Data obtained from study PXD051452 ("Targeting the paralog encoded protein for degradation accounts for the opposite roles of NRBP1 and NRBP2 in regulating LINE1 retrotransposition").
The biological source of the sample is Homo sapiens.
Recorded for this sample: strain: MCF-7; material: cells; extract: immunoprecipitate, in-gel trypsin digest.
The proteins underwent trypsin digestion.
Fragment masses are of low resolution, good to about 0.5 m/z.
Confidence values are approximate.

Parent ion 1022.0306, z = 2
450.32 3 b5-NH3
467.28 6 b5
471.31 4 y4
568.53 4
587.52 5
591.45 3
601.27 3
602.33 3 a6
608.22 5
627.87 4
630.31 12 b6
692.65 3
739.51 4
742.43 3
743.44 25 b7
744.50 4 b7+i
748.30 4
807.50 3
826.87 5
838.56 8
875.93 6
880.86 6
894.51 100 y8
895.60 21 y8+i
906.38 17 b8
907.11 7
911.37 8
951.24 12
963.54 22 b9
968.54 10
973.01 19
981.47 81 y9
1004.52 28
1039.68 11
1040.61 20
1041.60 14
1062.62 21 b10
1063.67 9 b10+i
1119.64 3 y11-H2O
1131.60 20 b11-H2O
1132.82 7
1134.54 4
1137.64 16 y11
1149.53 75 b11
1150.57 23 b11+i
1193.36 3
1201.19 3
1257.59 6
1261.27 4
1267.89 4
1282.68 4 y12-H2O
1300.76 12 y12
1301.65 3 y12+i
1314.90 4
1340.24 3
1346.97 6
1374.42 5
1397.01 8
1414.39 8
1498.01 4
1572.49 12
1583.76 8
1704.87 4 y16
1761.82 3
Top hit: [Delta:H(2)C(2)]-AQIAGYLYGVSPPDNPQVK
Reliability: strong, 90%
Mods: an acetaldehyde adduct on the N-terminus
Theoretical neutral mass: 2042.0473 Da
Precursor mass error: -0.3 ppm
Share of listed intensity explained: 63%
Bonds covered: 9 of 18
Neutral mass: 2042.047 Da
Order not shown by the fragments: A1-I3, A4-G5, P12-N15, P16-K19